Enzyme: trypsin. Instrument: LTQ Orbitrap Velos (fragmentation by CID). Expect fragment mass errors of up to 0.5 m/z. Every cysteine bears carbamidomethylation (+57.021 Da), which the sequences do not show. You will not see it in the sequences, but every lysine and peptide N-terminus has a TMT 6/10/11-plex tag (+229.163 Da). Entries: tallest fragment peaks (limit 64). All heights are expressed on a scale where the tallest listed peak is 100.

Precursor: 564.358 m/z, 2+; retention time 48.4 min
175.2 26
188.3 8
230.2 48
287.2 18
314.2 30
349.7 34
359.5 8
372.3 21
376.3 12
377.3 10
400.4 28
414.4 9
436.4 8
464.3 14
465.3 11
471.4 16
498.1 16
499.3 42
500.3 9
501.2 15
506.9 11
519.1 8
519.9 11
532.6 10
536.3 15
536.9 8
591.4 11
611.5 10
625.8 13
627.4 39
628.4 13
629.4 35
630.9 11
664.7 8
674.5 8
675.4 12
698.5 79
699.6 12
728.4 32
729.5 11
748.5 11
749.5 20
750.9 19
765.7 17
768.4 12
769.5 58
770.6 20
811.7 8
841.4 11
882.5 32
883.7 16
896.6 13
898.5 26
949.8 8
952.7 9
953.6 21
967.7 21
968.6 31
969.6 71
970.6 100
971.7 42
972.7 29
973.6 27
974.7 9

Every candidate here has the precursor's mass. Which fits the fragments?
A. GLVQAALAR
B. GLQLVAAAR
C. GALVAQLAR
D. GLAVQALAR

Option A. Match counts for b and y ions: 14 for A, 8 for B, 9 for C and 11 for D.

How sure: confident
Assignments: 175.2 -> y1 | 501.2 -> y5 | 629.4 -> y6 | 728.4 -> y7 | 841.4 -> y8 | 287.2 -> b1 | 499.3 -> b3 | 627.4 -> b4 | 698.5 -> b5 | 769.5 -> b6 | 882.5 -> b7 | 953.6 -> b8 | 372.3 -> a2 | 471.4 -> a3 | 500.3 -> b3 iso1 | 628.4 -> b4 iso1 | 699.6 -> b5 iso1 | 729.5 -> y7 iso1 | 770.6 -> b6 iso1 | 883.7 -> b7 iso1